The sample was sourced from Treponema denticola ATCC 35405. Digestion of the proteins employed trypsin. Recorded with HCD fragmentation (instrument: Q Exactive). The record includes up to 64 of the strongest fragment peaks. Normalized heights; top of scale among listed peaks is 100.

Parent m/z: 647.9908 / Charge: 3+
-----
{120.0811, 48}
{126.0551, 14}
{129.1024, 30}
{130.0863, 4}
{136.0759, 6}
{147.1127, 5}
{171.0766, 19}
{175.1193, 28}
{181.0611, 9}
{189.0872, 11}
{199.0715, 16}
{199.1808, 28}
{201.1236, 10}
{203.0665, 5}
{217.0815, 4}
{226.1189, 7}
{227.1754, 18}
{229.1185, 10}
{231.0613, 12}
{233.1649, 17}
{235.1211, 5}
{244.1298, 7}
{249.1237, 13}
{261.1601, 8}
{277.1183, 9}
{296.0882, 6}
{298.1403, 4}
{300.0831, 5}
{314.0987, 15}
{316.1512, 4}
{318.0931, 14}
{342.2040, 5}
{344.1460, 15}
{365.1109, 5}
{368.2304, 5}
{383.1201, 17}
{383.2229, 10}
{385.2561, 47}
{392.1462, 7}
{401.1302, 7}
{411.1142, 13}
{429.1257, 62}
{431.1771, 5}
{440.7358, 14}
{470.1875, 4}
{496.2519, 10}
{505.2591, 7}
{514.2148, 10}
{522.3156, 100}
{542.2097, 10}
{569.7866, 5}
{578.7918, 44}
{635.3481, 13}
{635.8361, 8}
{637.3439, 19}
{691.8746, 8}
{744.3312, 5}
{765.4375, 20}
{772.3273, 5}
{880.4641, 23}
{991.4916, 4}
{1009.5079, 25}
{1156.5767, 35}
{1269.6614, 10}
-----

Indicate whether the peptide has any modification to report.
No, none.

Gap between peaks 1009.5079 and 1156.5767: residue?
Gap 147.0688: phenylalanine (F), residue mass 147.0684.

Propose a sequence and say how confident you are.
ESDDLLIFEDKDHPLR
Match probability: 0.99
Other candidates: n/a

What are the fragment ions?
522.3156 y4
429.1257 b4-18
120.0811 F immonium
385.2561 y3
578.7918 y9^2
1156.5767 y9
175.1193 y1
199.1808 int. LL-28
1009.5079 y8
880.4641 y7
765.4375 y6
637.3439 y5
227.1754 int. LL
233.1649 int. IF-28
199.0715 b2-18
314.0987 b3-18
344.1460 int. DDL
440.7358 y7^2
318.0931 int. SDD
249.1237 int. FE-28
231.0613 int. DD
189.0872 a2
383.2229 y6^2
542.2097 b5-18
201.1236 int. DL-28
496.2519 y8-18^2
1269.6614 y10
229.1185 int. DL
277.1183 int. FE
261.1601 int. IF
691.8746 y11^2
392.1462 int. FED
244.1298 int. DK
505.2591 y8^2
569.7866 y9-18^2
368.2304 y3-17
203.0665 int. SD
235.1211 int. HP
431.1771 int. SDDL
300.0831 int. SDD-18
342.2040 int. DLL
991.4916 y8-18
217.0815 b2

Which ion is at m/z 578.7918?
The ion at m/z 578.7918 is y9^2, corresponding to the last 9 residues (FEDKDHPLR), charge 2+.

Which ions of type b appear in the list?
b2.